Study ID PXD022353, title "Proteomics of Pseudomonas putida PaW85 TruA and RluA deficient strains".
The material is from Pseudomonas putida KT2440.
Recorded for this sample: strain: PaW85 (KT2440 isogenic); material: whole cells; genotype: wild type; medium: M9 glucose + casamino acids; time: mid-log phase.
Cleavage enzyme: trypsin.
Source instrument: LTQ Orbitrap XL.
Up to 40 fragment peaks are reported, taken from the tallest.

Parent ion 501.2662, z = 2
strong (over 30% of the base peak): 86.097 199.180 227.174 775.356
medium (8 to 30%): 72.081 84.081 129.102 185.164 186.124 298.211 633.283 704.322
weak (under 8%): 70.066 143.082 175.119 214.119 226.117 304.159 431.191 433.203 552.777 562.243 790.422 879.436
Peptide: LIAAAEEER, 99%
Mods: none
Chemical formula: C42H72N12O16
Theoretical neutral mass: 1000.5189 Da
Mass error: -1.1 ppm
Backbone bonds with an ion: 7 of 8
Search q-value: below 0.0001
Assignments:
86.097 → immonium L/I
143.082 → int AA
175.119 → y1
199.180 → a2
214.119 → int AAA
227.174 → b2
298.211 → b3
304.159 → y2
433.203 → y3
562.243 → y4
633.283 → y5
704.322 → y6
775.356 → y7